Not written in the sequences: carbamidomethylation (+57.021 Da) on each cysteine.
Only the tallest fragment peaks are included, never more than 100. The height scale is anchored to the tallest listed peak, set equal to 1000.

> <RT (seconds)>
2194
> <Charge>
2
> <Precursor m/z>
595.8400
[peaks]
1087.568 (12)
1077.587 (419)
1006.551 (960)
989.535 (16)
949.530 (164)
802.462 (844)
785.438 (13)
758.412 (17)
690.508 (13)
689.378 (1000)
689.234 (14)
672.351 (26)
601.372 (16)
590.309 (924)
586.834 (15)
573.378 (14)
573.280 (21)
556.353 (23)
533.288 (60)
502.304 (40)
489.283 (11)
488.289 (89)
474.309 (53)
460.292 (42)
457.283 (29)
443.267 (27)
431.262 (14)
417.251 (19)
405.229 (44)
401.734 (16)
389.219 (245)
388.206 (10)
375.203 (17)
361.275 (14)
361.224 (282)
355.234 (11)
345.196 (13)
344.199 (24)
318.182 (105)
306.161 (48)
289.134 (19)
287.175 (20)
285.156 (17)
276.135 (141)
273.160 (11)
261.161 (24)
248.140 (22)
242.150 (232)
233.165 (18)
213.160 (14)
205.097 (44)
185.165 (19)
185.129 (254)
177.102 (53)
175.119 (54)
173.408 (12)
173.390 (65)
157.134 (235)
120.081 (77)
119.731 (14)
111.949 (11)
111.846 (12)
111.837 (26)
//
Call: IAGFLVGQVMR (confidence 99%)
Modifications: none; Elemental formula: C54H91N15O13S; Monoisotopic mass: 1189.6641 Da; Precursor mass error: +1.1 ppm; Matched intensity: 92%; Bonds covered: 10 of 10; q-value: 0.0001; Measured neutral mass: 1189.665 Da; Stretches of unproven order: none
Marked peaks:
- 120.08: F immonium
- 157.13: a2
- 175.12: y1
- 177.10: GF-CO internal
- 185.13: b2
- 185.17: LV-CO internal
- 205.10: GF internal
- 213.16: LV internal
- 233.17: FL-CO internal
- 242.15: b3
- 261.16: FL internal
- 276.14: AGF internal
- 285.16: VGQ internal
- 289.13: y2-NH3
- 306.16: y2
- 318.18: GFL internal
- 345.20: y6++
- 361.22: a4
- 388.21: y3-NH3
- 389.22: b4
- 401.73: y7++
- 405.23: y3
- 417.25: GFLV internal
- 474.31: a5
- 502.30: b5
- 533.29: y4
- 573.28: y5-NH3
- 573.38: a6
- 586.83: parent-H2O++
- 590.31: y5
- 601.37: b6
- 672.35: y6-NH3
- 689.38: y6
- 785.44: y7-NH3
- 802.46: y7
- 949.53: y8
- 989.54: y9-NH3
- 1006.55: y9
- 1077.59: y10

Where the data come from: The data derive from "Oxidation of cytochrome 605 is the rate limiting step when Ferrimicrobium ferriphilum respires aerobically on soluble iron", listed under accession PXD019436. Material from Ferrimicrobium acidiphilum DSM 19497 was analysed. Sample conditions: run type: fraction series; strain: DSM 19497; material: cells; fraction: basic reverse phase fraction 06. Protease: trypsin. Acquired on Orbitrap Fusion with HCD.